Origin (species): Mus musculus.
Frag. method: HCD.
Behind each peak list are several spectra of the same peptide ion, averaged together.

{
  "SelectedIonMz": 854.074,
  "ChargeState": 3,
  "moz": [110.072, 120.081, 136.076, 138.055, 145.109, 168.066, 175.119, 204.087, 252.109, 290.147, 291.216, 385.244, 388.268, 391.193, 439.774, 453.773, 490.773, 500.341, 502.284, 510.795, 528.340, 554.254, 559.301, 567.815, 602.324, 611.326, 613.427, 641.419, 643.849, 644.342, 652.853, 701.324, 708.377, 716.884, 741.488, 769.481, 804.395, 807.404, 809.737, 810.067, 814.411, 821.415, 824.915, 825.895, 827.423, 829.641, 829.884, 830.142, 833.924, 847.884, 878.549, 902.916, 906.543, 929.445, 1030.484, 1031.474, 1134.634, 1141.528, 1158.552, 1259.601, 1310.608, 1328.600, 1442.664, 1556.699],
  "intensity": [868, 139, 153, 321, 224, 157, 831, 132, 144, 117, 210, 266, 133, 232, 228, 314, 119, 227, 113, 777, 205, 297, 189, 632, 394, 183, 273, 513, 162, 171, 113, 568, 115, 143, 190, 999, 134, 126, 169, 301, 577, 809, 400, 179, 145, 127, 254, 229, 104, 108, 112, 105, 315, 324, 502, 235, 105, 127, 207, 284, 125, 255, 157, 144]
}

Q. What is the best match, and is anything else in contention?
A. [+144.1021]-RNLLQHNNS[+79.9663]TQTDIFYTDR, probability 90%; else [+144.1021]-RNLLQHNNST[+79.9663]QTDIFYTDR, probability 5%
Too few site-determining ions to place the modification firmly.

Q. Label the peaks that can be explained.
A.
769.481 → b5
110.072 → immonium H
175.119 → y1
821.415 → prec-H3PO4 3+
510.795 → b7 2+
567.815 → b8 2+
814.411 → y6
701.324 → y5
641.419 → b4
1030.484 → y8
824.915 → b13-H3PO4 2+
602.324 → b9-H3PO4 2+
929.445 → y7
906.543 → b6
453.773 → b6 2+
554.254 → y4
1259.601 → y10
613.427 → a4
385.244 → b5 2+
1328.600 → y11-H3PO4
1031.474 → y8 M+1
391.193 → y3
500.341 → a3
145.109 → intact tag
1158.552 → y9
528.340 → b3
741.488 → a5
559.301 → b8-NH3 2+
1442.664 → y12-H3PO4
136.076 → immonium Y
1556.699 → y13-H3PO4
252.109 → int. HN
716.884 → b11-H3PO4 2+
120.081 → immonium F
1141.528 → y9-NH3
807.404 → b12-H2O 2+
290.147 → y2
502.284 → b7-NH3 2+
652.853 → b10-H3PO4 2+
878.549 → a6
1134.634 → b8

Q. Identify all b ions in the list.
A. b3, b4, b5, b6, b7 and b8.

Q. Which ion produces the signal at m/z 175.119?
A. The signal at m/z 175.119 is annotated y1: the last residue (R), charge 1+.

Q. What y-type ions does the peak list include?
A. y1, y2, y3, y4, y5, y6, y7, y8, y9 and y10.